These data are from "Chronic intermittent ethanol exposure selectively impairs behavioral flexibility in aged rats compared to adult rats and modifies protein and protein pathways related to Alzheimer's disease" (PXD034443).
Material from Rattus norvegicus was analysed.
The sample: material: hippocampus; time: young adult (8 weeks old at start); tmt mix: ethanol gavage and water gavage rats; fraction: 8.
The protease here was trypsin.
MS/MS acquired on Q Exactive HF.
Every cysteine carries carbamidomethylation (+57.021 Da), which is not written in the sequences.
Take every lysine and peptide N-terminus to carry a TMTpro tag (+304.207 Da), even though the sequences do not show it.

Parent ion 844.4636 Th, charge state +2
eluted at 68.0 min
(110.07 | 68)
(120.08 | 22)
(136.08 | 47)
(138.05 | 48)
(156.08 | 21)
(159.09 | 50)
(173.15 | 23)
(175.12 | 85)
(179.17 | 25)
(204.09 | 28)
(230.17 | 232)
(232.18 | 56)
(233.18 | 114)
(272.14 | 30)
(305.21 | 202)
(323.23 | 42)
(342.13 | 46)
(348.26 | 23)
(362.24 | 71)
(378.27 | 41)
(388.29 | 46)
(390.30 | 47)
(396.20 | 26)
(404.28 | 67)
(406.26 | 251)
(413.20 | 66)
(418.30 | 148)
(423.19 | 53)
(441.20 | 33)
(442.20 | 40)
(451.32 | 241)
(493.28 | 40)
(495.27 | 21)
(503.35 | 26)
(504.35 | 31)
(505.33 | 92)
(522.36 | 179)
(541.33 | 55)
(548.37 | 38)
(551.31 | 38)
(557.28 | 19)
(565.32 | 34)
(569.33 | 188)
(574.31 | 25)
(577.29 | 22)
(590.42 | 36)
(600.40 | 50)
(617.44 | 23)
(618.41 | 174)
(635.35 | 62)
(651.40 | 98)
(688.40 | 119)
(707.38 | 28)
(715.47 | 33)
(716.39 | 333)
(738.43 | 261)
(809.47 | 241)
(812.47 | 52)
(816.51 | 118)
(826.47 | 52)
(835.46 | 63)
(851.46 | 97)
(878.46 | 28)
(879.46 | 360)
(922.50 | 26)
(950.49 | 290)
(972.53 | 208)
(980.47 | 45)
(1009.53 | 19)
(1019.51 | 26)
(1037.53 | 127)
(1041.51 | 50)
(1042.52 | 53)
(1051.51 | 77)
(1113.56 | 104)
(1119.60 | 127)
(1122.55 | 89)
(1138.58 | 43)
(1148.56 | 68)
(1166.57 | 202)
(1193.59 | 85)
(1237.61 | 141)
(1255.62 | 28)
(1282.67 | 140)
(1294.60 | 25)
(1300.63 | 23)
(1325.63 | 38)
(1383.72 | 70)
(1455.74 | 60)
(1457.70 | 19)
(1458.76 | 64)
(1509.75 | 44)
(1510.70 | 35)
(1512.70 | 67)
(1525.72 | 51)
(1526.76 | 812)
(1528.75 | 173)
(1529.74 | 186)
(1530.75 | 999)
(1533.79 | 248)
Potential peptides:
- TYFYASEAK [0.99]
Formula: C67[13C]14H120N12[15N]4O22
Monoisotopic mass: 1686.9114 Da
Error: +0.7 ppm
Intensity explained: 43%
Cleavages seen: 8 of 8
From protein: Proline dehydrogenase (Prodh, F1MAR6)
Protein positions: 225-233
Order taken from the database: none
Labelled peaks:
F immonium	120.08
Y immonium	136.08
whole tag	305.21
a1	378.27
b1	406.26
y1	451.32
y2-17	505.33
y2	522.36
a2	541.33
b2-18	551.31
b2	569.33
y3	651.40
a3	688.40
b3	716.39
y4	738.43
y5	809.47
precursor-18^2+	835.46
a4	851.46
b4	879.46
a5	922.50
b5	950.49
y6	972.53
a6	1009.53
b6-18	1019.51
b6	1037.53
y7	1119.60
a7	1138.58
b7-18	1148.56
b7	1166.57
b8	1237.61
y8	1282.67